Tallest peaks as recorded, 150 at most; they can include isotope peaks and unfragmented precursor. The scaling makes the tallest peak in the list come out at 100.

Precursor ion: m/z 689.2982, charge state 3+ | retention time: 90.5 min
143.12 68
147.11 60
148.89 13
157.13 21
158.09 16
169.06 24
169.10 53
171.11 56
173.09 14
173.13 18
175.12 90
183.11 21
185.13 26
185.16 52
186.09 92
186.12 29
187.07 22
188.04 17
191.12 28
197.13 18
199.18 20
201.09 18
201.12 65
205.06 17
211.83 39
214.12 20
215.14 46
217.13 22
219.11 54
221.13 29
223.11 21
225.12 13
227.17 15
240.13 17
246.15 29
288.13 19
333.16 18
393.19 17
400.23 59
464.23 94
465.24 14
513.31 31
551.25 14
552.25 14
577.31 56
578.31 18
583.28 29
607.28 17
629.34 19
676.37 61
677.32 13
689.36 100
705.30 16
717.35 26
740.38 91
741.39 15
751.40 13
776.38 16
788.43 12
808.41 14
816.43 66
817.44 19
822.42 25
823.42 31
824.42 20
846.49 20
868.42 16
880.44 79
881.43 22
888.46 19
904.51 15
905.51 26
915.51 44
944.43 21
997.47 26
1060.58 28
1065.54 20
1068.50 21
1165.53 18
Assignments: 175.12 = y1 +R, 246.15 = y2 +A, 393.19 = y3 +M(ox), 464.23 = y4 +A, 577.31 = y5 +L, 740.38 = y6 +Y, 944.43 = y8 +GM(ox), 186.09 = b2 +AN, 333.16 = b3 +F, 400.23 = y4-CH4SO, 513.31 = y5-CH4SO, 676.37 = y6-CH4SO, 823.42 = y7-CH4SO, 880.44 = y8-CH4SO, 169.06 = b2-NH3, 158.09 = a2, 578.31 = y5 iso1, 741.39 = y6 iso1, 824.42 = y7-CH4SO iso1, 881.43 = y8-CH4SO iso1
Sequence: ANFQGEC(cam)SEVGM(ox)YLAM(ox)AR - high, 99%
Mods: carbamidomethylation on C7, oxidation on M12 and oxidation on M16
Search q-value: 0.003

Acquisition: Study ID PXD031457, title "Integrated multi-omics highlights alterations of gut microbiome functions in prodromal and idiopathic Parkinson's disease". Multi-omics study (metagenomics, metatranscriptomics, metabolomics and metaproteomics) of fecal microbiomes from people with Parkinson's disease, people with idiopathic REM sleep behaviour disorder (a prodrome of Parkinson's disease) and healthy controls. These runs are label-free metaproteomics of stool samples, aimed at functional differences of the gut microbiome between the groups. Sample details: organism: human gut metagenome; material: feces. Protease used: trypsin. Measured on Q Exactive HF.